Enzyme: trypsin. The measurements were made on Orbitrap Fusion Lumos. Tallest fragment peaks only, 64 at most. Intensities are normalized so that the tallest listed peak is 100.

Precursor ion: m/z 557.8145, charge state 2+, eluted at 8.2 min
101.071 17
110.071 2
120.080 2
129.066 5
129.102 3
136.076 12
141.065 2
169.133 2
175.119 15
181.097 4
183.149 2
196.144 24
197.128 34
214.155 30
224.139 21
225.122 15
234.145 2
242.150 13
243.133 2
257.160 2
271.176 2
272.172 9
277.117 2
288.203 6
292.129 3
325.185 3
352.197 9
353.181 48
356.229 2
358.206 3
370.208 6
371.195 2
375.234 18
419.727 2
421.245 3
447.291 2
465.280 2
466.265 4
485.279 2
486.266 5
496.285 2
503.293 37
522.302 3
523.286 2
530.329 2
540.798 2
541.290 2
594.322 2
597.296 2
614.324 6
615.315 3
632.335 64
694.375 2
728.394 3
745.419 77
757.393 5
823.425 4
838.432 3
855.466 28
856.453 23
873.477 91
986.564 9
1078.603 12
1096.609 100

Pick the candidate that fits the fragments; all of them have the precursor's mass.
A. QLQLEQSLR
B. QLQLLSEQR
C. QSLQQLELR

Option A. Matching the b and y ions to the spectrum gives 10 for A, 7 for B and 4 for C.

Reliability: 99%
Ions assigned: {"a(1)": 101.071, "y(1)": 175.119, "a(2)": 214.155, "b(2)-18": 224.139, "b(2)-17": 225.122, "b(2)": 242.150, "internal LE": 243.133, "y(2)-17": 271.176, "y(2)": 288.203, "b(3)-18": 352.197, "b(3)-17": 353.181, "y(3)-17": 358.206, "b(3)": 370.208, "y(3)": 375.234, "b(4)-18": 465.280, "b(4)-17": 466.265, "y(4)-18": 485.279, "y(4)-17": 486.266, "y(4)": 503.293, "b(5)-18": 594.322, "y(5)-18": 614.324, "y(5)": 632.335, "y(6)-17": 728.394, "y(6)": 745.419, "y(7)-18": 855.466, "y(7)-17": 856.453, "y(7)": 873.477, "y(8)": 986.564}